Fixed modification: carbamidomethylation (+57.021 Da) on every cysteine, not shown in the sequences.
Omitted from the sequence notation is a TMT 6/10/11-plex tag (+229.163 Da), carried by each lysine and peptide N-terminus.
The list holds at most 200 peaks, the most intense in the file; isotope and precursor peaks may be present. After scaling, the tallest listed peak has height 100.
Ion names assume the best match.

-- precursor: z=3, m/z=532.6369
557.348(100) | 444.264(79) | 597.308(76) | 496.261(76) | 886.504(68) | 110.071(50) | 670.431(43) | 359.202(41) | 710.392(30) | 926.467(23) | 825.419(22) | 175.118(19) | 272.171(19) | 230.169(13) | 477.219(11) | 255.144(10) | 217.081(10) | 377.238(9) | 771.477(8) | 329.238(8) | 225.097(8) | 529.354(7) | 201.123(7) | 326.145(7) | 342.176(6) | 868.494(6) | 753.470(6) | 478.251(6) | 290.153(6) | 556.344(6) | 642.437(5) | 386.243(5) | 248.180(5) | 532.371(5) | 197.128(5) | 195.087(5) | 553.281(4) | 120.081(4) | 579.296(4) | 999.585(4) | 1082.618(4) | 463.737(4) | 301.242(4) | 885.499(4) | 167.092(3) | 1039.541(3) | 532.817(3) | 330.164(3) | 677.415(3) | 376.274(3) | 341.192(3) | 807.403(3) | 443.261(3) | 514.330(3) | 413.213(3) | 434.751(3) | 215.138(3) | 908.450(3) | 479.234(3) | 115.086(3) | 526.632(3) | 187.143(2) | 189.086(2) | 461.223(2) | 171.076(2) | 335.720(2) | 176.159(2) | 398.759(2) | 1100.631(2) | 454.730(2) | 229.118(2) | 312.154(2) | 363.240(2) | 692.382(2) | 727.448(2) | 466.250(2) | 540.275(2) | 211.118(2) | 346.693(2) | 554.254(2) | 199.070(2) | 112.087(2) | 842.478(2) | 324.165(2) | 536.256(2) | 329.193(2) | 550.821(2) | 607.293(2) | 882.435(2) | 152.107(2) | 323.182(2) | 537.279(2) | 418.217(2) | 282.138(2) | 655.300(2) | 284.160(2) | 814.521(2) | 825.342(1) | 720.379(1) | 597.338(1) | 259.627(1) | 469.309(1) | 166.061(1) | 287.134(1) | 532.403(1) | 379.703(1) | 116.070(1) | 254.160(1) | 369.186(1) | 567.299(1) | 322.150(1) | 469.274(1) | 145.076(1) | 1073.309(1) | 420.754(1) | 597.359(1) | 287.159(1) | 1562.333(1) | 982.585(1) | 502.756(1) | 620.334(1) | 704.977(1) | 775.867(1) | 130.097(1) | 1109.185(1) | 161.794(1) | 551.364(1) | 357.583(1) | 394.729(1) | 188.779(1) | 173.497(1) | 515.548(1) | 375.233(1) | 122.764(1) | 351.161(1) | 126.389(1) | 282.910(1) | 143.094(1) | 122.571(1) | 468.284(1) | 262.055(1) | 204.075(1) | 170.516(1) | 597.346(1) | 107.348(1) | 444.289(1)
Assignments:
175.118 → y1 +R
272.171 → y2 +P
359.202 → y3 +S
496.261 → y4 +H
597.308 → y5 +T
710.392 → y6 +I
825.419 → y7 +D
413.213 → y7^2+
926.467 → y8 +T
463.737 → y8^2+
1039.541 → y9 +L
329.238 → b1 +V
444.264 → b2 +D
557.348 → b3 +L
670.431 → b4 +L
771.477 → b5 +T
886.504 → b6 +D
999.585 → b7 +I
1100.631 → b8 +T
254.160 → y2-H2O
255.144 → y2-NH3
341.192 → y3-H2O
342.176 → y3-NH3
478.251 → y4-H2O
479.234 → y4-NH3
579.296 → y5-H2O
290.153 → y5-H2O^2+
692.382 → y6-H2O
346.693 → y6-H2O^2+
807.403 → y7-H2O
908.450 → y8-H2O
454.730 → y8-H2O^2+
753.470 → b5-H2O
868.494 → b6-H2O
1082.618 → b8-H2O
301.242 → a1
529.354 → a3
642.437 → a4
526.632 → precursor-H2O^3+
187.143 → internal LT-CO
189.086 → internal TD-CO
197.128 → internal LT-H2O
199.070 → internal TD-H2O
201.123 → internal DL-CO
215.138 → internal LT
217.081 → internal TD
225.097 → internal HS
229.118 → internal DL
312.154 → internal LTD-H2O
322.150 → internal HSP
326.145 → internal THS
330.164 → internal LTD
110.071 → H immonium
112.087 → R-NH3 immonium
230.169 → tag ion
Plausible peptides:
#1 VDLLTDITHSPR (99%)
Mods: only the fixed ones
Theoretical neutral mass: 1594.8882 Da
Backbone bonds with an ion: 11 of 11
Species: Nematostella vectensis
Measured neutral mass: 1594.889 Da

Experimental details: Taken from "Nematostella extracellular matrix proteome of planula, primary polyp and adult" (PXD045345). Sample from Nematostella vectensis. Recorded for this sample: material: decellularized mesoglea (extracellular matrix). Digestion of the proteins employed trypsin. Spectra were acquired on Q Exactive.